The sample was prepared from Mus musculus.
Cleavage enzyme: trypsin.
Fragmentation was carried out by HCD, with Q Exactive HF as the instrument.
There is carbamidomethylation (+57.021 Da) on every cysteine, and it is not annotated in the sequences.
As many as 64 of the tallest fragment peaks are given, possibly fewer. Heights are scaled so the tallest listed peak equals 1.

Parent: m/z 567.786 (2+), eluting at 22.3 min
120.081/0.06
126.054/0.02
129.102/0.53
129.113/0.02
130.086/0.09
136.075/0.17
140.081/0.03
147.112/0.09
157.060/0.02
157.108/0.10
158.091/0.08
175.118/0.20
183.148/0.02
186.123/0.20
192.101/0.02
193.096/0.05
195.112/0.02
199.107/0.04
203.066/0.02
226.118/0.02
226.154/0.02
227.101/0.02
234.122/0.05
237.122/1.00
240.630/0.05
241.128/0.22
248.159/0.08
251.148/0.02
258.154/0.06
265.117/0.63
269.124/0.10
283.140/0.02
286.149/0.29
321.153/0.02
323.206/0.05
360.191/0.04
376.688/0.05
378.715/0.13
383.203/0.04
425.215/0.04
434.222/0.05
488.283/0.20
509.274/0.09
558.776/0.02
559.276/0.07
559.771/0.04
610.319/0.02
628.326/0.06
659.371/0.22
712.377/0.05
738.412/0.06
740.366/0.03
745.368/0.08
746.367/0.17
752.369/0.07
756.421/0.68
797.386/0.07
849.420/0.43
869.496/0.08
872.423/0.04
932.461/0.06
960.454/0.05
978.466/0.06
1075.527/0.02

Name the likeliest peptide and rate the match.
REPPPYGYR
ID confidence: 99%
Not ruled out: none in contention

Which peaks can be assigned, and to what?
a1 129.11
imm Y 136.08
y1-H2O 157.11
y1-NH3 158.09
y1 175.12
b4^2+ 240.63
a2 258.15
b2-NH3 269.12
b2 286.15
y2-NH3 321.15
y6^2+ 376.69
b3 383.20
y7^2+ 425.22
precursor-H2O^2+ 558.78
precursor-NH3^2+ 559.28
a6 712.38
b6 740.37
y6 752.37
b7 797.39
y7 849.42
a8 932.46
b8 960.45
y8 978.47

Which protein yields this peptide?
SNW domain-containing protein 1 (Snw1, Q9CSN1), residues 39 to 47.